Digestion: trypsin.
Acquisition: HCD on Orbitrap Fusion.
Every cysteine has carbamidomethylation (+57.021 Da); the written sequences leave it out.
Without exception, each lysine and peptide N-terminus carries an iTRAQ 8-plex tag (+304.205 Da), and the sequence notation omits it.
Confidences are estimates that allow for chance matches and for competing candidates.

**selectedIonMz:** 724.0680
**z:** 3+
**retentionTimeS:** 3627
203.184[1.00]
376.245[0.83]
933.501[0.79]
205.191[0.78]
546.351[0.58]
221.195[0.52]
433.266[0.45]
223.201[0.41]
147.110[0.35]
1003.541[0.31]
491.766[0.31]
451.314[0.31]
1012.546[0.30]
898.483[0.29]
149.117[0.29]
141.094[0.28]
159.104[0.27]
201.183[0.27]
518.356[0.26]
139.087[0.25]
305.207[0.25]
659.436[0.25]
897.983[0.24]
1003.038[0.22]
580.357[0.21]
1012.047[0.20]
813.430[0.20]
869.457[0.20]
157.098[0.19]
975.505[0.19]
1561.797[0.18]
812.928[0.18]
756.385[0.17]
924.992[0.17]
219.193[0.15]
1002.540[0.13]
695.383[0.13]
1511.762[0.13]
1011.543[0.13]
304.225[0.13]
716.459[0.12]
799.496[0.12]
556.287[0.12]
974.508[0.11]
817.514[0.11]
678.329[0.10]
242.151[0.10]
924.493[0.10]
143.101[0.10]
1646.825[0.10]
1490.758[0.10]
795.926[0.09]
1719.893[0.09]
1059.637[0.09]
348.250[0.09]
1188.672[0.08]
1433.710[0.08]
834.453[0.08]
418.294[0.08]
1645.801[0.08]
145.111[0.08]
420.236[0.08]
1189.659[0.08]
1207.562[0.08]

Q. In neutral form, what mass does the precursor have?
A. A neutral mass of 2169.182 Da follows from (m/z − 1.00728) × 3.

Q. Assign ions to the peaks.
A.
mz,ion
451.314,y1 +K
580.357,y2 +E
695.383,y3 +D
491.766,y5(2+) +MR
556.287,y6(2+) +E
1511.762,y10
756.385,y10(2+)
812.928,y11(2+) +L
869.457,y12(2+) +L
897.983,y13(2+) +G
376.245,b1 +A
433.266,b2 +G
546.351,b3 +L
659.436,b4 +L
716.459,b5 +G
817.514,b6 +T
1059.637,b8 +LE
1188.672,b9 +E
795.926,b12(2+) +MRD
1719.893,b13 +E
834.453,y4-NH3
799.496,b6-H2O
348.250,a1
518.356,a3
813.430,y11(2+) M+1
898.483,y13(2+) M+1

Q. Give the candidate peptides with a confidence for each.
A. AGLLGTLEEMRDEK
Match confidence: 99%
Runners-up: n/a

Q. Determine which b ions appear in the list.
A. b1, b2, b3, b4, b5, b6, b8, b9, b12 and b13.

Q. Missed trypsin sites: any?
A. The chain stayed uncut after R11, which makes 1.

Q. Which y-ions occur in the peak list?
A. y1, y2, y3, y5, y6, y10, y11, y12 and y13.